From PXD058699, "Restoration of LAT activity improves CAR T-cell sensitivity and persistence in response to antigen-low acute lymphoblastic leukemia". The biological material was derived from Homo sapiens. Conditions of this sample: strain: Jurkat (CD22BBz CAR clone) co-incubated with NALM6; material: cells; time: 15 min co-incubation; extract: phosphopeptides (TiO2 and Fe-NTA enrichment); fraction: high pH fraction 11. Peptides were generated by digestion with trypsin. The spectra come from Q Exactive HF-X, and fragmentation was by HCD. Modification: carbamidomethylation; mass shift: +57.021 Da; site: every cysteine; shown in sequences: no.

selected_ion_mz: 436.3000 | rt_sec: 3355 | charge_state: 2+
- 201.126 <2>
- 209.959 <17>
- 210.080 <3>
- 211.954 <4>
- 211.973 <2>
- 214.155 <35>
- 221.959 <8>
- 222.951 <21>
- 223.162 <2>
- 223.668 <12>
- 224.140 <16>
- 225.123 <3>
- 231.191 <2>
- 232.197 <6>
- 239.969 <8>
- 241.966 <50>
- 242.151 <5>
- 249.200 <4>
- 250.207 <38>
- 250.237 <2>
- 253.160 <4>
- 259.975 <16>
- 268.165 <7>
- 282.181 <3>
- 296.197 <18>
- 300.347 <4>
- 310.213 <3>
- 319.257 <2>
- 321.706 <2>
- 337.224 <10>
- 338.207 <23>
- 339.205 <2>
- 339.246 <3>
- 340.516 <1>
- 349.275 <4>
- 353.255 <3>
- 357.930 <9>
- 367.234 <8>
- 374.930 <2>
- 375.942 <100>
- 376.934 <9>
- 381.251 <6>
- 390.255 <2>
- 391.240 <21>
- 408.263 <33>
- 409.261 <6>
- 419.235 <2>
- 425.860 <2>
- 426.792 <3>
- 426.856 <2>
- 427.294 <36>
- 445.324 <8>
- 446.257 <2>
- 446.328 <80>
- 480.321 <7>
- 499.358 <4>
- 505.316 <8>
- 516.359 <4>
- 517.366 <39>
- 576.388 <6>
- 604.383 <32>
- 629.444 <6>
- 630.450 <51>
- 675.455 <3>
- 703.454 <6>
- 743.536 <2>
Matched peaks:
  250.207 y2 +VK(+4.03)
  349.275 y3 +V
  446.328 y4 +P
  223.668 y4 2+
  517.366 y5 +A
  630.450 y6 +L
  743.536 y7 +I
  242.151 b2 +QI
  232.197 y2-H2O
  224.140 b2-H2O
  225.123 b2-NH3
  337.224 b3-H2O
  338.207 b3-NH3
  408.263 b4-H2O
  505.316 b5-H2O
  604.383 b6-H2O
  703.454 b7-H2O
  214.155 a2
  427.294 p-H2O 2+
  268.165 internal-APV
  282.181 internal-LAP
  296.197 internal-PVV
  367.234 internal-APVV
  381.251 internal-LAPV
Peptide: QILAPVVK(+4.03) 0.70 / QLLAPVVK(+4.03) 0.30
Precursor neutral mass: 870.585 Da